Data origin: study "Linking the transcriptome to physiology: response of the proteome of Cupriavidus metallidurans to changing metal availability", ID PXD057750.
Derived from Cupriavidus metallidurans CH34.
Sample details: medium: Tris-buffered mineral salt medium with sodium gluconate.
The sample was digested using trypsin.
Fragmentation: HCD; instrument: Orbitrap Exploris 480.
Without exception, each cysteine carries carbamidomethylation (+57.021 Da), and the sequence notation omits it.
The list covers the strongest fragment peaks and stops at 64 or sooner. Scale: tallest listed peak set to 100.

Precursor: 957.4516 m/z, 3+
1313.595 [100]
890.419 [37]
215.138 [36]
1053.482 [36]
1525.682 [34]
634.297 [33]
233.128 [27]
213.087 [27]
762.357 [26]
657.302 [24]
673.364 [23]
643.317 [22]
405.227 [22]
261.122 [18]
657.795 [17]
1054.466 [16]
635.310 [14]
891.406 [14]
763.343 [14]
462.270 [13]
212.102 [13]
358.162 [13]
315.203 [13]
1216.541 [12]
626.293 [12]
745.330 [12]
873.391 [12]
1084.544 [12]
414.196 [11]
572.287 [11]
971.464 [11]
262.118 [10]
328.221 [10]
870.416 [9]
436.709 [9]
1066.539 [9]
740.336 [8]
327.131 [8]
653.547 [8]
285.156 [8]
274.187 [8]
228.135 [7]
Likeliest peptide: TILEDVADNLFNPDPYYQQGGDMVR
How sure: 99%
Modified residues: none
Precursor error: +3.5 ppm
Cleavages seen: 14 of 24
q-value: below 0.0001
Protein match: Sulfur/thiosulfate oxidation protein SoxB (soxB, Q1LHT7)
Location: 460-484
Organism: Cupriavidus metallidurans
Order not shown by the fragments: T1-I2, E4-D5, V6-N9, F11-N12, P13-D14, G20-D22, V24-R25
Fragment matches:
1313.595 [100] y11+
890.419 [37] y8+
215.138 [36] b2+
1053.482 [36] y9+
1525.682 [34] y13+
634.297 [33] y6+
233.128 [27] PY-CO internal
213.087 [27] PD internal
762.357 [26] y7+
657.302 [24] y11++
673.364 [23] unassigned
643.317 [22] unassigned
405.227 [22] y3+
261.122 [18] PY internal
657.795 [17] unassigned
1054.466 [16] unassigned
635.310 [14] unassigned
891.406 [14] unassigned
763.343 [14] y13++
462.270 [13] unassigned
212.102 [13] NP internal
358.162 [13] LED internal
315.203 [13] unassigned
1216.541 [12] y10+
626.293 [12] unassigned
745.330 [12] y7-NH3+
873.391 [12] y8-NH3+
1084.544 [12] b10+
414.196 [11] ADNL internal
572.287 [11] b5+
971.464 [11] b9+
262.118 [10] FN internal
328.221 [10] b3+
870.416 [9] unassigned
436.709 [9] y8-H2O++
1066.539 [9] b10-H2O+
740.336 [8] unassigned
327.131 [8] YY internal
653.547 [8] unassigned
285.156 [8] unassigned
274.187 [8] y2+
228.135 [7] NL internal